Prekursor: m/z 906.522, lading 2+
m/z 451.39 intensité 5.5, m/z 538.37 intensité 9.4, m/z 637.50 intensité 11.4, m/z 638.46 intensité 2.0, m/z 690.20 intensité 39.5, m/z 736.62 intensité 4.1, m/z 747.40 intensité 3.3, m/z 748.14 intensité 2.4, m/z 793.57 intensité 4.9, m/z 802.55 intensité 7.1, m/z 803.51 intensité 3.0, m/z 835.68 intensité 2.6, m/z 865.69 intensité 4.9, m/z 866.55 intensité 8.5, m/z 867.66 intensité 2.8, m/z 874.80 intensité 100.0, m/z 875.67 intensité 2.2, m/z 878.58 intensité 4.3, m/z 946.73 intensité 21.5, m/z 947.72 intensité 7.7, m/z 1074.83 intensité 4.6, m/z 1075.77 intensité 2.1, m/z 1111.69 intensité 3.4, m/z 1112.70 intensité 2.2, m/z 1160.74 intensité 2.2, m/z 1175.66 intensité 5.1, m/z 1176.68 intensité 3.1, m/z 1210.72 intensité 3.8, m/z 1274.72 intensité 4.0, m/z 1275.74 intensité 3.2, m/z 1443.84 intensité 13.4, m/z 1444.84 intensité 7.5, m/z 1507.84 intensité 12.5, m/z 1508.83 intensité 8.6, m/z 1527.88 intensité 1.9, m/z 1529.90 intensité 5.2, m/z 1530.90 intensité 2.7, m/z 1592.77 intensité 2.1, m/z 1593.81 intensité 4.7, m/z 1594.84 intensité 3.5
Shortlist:
1. (+42.01)-M(+15.99)EDK(+304.21)PLVVSK(+304.21) - 0.99
Modified residues: acetylation on the N-terminus, oxidation on M1, an iTRAQ 8-plex tag on K4 and an iTRAQ 8-plex tag on K10
Calculated mass: 1811.0324 Da
Explained intensity: 37%
Bond coverage: 6 of 9
Precursor neutral mass: 1811.029 Da
Residues whose order the peaks leave open: M1-D3, P5-L6
Peak labels: 451.39 [y1], 538.37 [y2], 637.50 [y3], 736.62 [y4], 946.73 [y6], 690.20 [y7++], 866.55 [b4], 1175.66 [b7], 1274.72 [b8], 638.46 [y3 M+1], 867.66 [b4 M+1], 947.72 [y6 M+1], 1176.68 [b7 M+1], 1275.74 [b8 M+1]

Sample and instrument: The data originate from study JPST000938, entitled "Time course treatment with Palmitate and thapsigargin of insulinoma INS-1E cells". The biological source of the sample is Rattus rattus. Sample conditions: material: INS-1E insulinoma cells; strain: INS-1E. The protease here was trypsin. Spectra were acquired by CID fragmentation; the instrument was LTQ Orbitrap Velos. Expect fragment mass errors of up to 0.5 m/z.